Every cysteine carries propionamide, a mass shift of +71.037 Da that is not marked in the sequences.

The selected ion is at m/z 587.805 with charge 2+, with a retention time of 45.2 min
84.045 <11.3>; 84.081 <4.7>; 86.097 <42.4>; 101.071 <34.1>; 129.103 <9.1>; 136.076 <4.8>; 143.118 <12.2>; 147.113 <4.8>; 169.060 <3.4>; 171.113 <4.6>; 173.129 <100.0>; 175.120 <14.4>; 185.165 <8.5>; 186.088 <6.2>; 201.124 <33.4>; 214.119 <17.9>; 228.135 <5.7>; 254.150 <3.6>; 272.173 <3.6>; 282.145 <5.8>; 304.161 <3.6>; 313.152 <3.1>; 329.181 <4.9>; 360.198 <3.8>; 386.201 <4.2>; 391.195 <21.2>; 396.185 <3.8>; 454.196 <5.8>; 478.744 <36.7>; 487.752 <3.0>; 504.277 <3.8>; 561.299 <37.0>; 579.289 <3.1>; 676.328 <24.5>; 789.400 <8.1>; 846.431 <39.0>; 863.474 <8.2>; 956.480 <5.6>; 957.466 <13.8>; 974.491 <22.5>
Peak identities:
175.120,y(1) +R
304.161,y(2) +E
391.195,y(3) +S
504.277,y(4) +L
561.299,y(5) +G
676.328,y(6) +D
789.400,y(7) +L
846.431,y(8) +G
974.491,y(9) +Q
487.752,y(9)++
201.124,b(2) +TV
329.181,b(3) +Q
386.201,b(4) +G
956.480,y(9)-H2O
957.466,y(9)-NH3
478.744,y(9)-H2O++
173.129,a(2)
579.289,precursor-NH3++
143.118,internal-GL-CO
171.113,internal-GL
186.088,internal-QG
228.135,internal-VQ
84.045,imm. E-H2O
86.097,imm. L/I
101.071,imm. Q
Likeliest peptide: TVQGLDGLSER
Conf.: 99%
Elemental formula: C48H83N15O19; Theoretical neutral mass: 1173.5990 Da; Bond coverage: 9 of 10; From protein: Fructose-bisphosphate aldolase B (ALDOB, Q3T0S5); Residues: 124-134; Observed mass: 1173.595 Da; Specificity: one end was not made by the enzyme; Order not shown by the fragments: T1-V2

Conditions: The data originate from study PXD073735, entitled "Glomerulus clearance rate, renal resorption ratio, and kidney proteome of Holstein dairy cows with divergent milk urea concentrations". Source species: Bos taurus. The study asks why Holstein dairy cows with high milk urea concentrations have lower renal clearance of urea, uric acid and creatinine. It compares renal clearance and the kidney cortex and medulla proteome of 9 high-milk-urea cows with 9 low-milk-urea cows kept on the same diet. Sample conditions: strain: German Holstein; material: kidney cortex and medulla; medium: total mixed ration, 15% crude protein. The digest was prepared with trypsin. The experiment used Q Exactive HF as its mass spectrometer.